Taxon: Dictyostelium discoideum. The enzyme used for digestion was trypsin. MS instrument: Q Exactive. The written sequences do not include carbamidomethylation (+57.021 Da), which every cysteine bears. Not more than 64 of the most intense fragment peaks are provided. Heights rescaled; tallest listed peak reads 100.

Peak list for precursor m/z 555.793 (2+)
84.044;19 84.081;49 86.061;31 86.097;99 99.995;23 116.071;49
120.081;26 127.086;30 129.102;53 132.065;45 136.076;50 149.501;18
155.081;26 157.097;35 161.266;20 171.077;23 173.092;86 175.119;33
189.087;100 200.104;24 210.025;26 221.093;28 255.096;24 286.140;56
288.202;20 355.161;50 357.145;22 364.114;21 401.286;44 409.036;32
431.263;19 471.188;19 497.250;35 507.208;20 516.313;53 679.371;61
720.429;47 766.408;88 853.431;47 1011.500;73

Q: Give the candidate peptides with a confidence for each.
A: VGTSSYDIIR
Confidence: almost certain, 99%

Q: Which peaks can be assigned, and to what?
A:
86.097,imm. L/I
129.102,a2
136.076,imm. Y
157.097,b2
171.077,internal TS-H2O
175.119,y1
189.087,internal TS
288.202,y2
401.286,y3
497.250,y9-H2O²⁺
516.313,y4
679.371,y5
766.408,y6
853.431,y7
1011.500,y9

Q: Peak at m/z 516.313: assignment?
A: The ion observed at m/z 516.313 is y4. It represents the last 4 residues (DIIR), charge 1+.

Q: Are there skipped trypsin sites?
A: No, none.

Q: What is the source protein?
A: Peptidase C39-like domain-containing protein (DDB_G0269716, Q55DB1), residues 73 to 82.

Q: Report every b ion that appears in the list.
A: b2.